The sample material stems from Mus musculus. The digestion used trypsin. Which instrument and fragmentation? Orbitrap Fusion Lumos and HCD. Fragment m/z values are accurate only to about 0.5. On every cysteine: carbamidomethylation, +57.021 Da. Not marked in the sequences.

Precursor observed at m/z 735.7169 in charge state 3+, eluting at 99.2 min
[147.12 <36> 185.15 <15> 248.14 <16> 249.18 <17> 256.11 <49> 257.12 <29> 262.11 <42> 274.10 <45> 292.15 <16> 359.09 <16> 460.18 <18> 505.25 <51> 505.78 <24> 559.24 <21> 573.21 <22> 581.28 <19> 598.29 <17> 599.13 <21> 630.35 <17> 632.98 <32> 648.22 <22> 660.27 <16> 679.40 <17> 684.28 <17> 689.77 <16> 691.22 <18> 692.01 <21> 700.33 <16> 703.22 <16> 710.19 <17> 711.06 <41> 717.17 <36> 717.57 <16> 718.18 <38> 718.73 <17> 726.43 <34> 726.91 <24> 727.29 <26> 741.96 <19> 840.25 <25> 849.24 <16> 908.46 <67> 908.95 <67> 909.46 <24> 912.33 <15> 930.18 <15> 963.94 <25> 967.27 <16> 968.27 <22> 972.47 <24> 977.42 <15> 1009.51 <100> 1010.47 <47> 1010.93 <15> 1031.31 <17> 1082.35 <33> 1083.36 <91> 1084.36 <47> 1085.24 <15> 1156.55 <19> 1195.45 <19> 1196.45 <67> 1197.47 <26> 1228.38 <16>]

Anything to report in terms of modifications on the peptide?
Yes. Modification(s): oxidation on M2.

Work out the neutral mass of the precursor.
2204.129 Da; that is (m/z − 1.00728) times 3.

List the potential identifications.
NM[+15.9949]QPAYQVTFPGQEPILKK
How sure: near certain, 99%

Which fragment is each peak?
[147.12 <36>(y1) 185.15 <15>(n/a) 248.14 <16>(n/a) 249.18 <17>(n/a) 256.11 <49>(n/a) 257.12 <29>(n/a) 262.11 <42>(b2) 274.10 <45>(n/a) 292.15 <16>(n/a) 359.09 <16>(n/a) 460.18 <18>(n/a) 505.25 <51>(y9^2+) 505.78 <24>(n/a) 559.24 <21>(n/a) 573.21 <22>(n/a) 581.28 <19>(y5-17) 598.29 <17>(y5) 599.13 <21>(b10^2+) 630.35 <17>(n/a) 632.98 <32>(n/a) 648.22 <22>(n/a) 660.27 <16>(n/a) 679.40 <17>(n/a) 684.28 <17>(n/a) 689.77 <16>(n/a) 691.22 <18>(n/a) 692.01 <21>(n/a) 700.33 <16>(n/a) 703.22 <16>(b6-18) 710.19 <17>(n/a) 711.06 <41>(n/a) 717.17 <36>(n/a) 717.57 <16>(n/a) 718.18 <38>(n/a) 718.73 <17>(n/a) 726.43 <34>(n/a) 726.91 <24>(n/a) 727.29 <26>(n/a) 741.96 <19>(n/a) 840.25 <25>(n/a) 849.24 <16>(b7) 908.46 <67>(y16^2+) 908.95 <67>(n/a) 909.46 <24>(n/a) 912.33 <15>(y8) 930.18 <15>(n/a) 963.94 <25>(n/a) 967.27 <16>(n/a) 968.27 <22>(n/a) 972.47 <24>(y17^2+) 977.42 <15>(n/a) 1009.51 <100>(y9) 1010.47 <47>(y9 isotope) 1010.93 <15>(n/a) 1031.31 <17>(n/a) 1082.35 <33>(n/a) 1083.36 <91>(n/a) 1084.36 <47>(n/a) 1085.24 <15>(n/a) 1156.55 <19>(y10) 1195.45 <19>(n/a) 1196.45 <67>(b10) 1197.47 <26>(b10 isotope) 1228.38 <16>(n/a)]

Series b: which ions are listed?
b2, b7 and b10.

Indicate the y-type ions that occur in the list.
y1, y5, y8, y9, y10, y16 and y17.